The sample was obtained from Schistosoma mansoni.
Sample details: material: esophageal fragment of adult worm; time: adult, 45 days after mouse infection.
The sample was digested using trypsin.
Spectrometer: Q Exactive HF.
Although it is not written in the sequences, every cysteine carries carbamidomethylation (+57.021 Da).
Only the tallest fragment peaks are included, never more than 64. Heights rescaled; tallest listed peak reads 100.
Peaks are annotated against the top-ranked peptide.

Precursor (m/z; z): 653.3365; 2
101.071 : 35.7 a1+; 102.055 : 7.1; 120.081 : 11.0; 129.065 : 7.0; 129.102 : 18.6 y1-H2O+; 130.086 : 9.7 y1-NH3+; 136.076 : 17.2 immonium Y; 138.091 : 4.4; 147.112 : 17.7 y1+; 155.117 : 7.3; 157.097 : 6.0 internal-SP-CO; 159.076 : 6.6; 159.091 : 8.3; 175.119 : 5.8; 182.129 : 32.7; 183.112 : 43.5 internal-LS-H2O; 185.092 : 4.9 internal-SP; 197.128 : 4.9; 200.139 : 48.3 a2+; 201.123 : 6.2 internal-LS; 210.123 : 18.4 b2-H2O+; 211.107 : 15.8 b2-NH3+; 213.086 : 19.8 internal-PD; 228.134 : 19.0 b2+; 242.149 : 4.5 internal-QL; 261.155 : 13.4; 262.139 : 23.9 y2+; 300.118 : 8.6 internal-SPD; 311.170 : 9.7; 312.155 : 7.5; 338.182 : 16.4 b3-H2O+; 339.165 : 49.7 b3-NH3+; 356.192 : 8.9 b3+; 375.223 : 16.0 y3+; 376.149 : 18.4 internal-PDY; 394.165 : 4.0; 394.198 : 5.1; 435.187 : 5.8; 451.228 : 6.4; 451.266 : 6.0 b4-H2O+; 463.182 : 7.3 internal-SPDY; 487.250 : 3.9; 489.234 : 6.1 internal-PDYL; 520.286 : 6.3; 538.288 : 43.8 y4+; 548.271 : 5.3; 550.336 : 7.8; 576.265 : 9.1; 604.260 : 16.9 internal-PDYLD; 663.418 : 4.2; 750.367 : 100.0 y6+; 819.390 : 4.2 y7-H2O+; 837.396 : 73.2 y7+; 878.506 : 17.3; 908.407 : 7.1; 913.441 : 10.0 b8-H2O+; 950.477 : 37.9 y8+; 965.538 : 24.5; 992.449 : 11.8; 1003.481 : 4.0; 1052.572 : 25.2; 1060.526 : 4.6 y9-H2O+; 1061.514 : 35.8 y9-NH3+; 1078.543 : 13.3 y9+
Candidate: QVQLSPDYLDK (secure)
Calculated monoisotopic mass: 1304.6612 Da
Explained intensity: 74%
Bond coverage: 8 of 10
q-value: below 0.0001
Protein match: 2-phosphoxylose phosphatase 1 (A0A3Q0KN94)
Residues the ladder does not order: Q1-V2, P6-D7